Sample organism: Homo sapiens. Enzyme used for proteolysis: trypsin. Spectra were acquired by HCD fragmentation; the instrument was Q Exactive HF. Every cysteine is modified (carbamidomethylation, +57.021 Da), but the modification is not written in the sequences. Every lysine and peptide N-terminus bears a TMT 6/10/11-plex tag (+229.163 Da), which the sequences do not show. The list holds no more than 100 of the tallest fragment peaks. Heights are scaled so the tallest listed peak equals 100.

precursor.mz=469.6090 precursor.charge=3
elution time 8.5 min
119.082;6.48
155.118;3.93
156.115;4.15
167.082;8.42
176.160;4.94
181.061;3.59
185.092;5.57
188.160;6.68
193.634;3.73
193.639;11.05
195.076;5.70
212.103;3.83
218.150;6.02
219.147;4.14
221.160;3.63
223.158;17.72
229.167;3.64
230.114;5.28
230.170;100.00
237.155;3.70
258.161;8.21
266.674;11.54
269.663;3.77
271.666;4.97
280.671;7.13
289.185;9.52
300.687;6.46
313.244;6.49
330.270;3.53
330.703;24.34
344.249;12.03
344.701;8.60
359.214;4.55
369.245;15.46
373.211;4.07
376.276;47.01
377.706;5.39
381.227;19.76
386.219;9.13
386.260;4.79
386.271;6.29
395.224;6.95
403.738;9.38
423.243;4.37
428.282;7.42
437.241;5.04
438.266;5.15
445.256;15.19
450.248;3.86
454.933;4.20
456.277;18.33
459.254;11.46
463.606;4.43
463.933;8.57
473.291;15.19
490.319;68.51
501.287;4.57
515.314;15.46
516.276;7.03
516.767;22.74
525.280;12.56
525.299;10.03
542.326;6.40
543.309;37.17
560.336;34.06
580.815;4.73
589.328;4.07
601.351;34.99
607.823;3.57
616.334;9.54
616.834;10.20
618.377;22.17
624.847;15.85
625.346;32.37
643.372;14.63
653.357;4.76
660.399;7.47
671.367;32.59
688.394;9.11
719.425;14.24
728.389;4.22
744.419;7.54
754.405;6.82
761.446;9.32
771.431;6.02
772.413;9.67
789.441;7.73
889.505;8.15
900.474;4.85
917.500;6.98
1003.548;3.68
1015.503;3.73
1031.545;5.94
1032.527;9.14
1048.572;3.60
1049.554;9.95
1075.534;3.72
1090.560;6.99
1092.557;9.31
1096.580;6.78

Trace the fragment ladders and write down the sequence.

Given a precursor m/z of 469.6090 and a charge of 3+, the neutral mass equals 1405.805 Da.

Stepping through the y ions from the C-terminus, beginning from water plus a proton (19.018):
y1 376.276: +357.258 = K(+229.16)
y2 490.319: +114.043 = N
y3 618.377: +128.058 = Q
y4 719.425: +101.048 = T
What remains between the final y ion and the whole peptide (MH+)? 687.39 = a stretch that the mass alone does not identify

b series, N-terminal end first, starting from the mass of a proton (1.007):
b1 386.271: +385.264 = R with the terminal +229.16
b3 560.336: +174.065 = tentatively S + S
b4 688.394: +128.058 = Q
b5 789.441: +101.047 = T
b6 917.500: +128.059 = Q
b7 1031.545: +114.045 = N
From the last b ion to the whole peptide (MH+, less water): 357.26 = K(+229.16)

From these steps alone: R(174.065 Da)QTQNK.

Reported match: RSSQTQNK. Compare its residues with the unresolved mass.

SS weighs 174.064, for the gap of 174.065.
Whole peptide: calculated 1405.804 Da, measured 1405.805.

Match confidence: 99%
Annotated peaks: 376.28 -> y1, 490.32 -> y2, 618.38 -> y3, 719.43 -> y4, 386.27 -> b1, 193.64 -> b1^2, 237.16 -> b2^2, 560.34 -> b3, 280.67 -> b3^2, 688.39 -> b4, 344.70 -> b4^2, 789.44 -> b5, 395.22 -> b5^2, 917.50 -> b6, 459.25 -> b6^2, 1031.55 -> b7, 516.28 -> b7^2, 473.29 -> y2-NH3, 601.35 -> y3-NH3, 456.28 -> b2-NH3, 542.33 -> b3-H2O, 543.31 -> b3-NH3, 271.67 -> b3-H2O^2, 671.37 -> b4-NH3, 771.43 -> b5-H2O, 772.41 -> b5-NH3, 386.22 -> b5-H2O^2, 900.47 -> b6-NH3, 450.25 -> b6-H2O^2, 660.40 -> a4, 761.45 -> a5, 889.51 -> a6, 1003.55 -> a7, 463.61 -> p-H2O^3, 463.93 -> p-NH3^3, 212.10 -> internal QT-H2O, 230.11 -> internal QT, 230.17 -> whole tag